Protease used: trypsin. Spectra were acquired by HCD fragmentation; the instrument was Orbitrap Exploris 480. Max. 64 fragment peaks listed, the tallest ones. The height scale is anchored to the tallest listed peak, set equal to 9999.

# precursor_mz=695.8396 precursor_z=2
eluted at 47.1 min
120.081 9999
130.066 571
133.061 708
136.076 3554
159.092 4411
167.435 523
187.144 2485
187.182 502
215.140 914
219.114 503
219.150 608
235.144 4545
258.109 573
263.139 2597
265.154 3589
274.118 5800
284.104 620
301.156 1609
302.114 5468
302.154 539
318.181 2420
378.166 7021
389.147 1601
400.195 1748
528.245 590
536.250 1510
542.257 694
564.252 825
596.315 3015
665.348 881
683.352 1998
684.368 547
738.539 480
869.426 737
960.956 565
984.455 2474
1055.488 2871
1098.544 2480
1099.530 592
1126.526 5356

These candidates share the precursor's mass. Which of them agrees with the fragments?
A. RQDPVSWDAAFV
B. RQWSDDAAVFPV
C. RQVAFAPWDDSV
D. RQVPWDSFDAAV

Answer: A, RQDPVSWDAAFV.

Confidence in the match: 99%
Peaks accounted for:
265.154  y2
400.195  b3
596.315  b5
683.352  b6
869.426  b7
984.455  b8
1055.488  b9
528.245  b9 2+
1126.526  b10
318.181  y3-H2O
219.114  int AF
258.109  int DAA
274.118  int SW
302.114  int WD
389.147  int SWD
120.081  imm F
159.092  imm W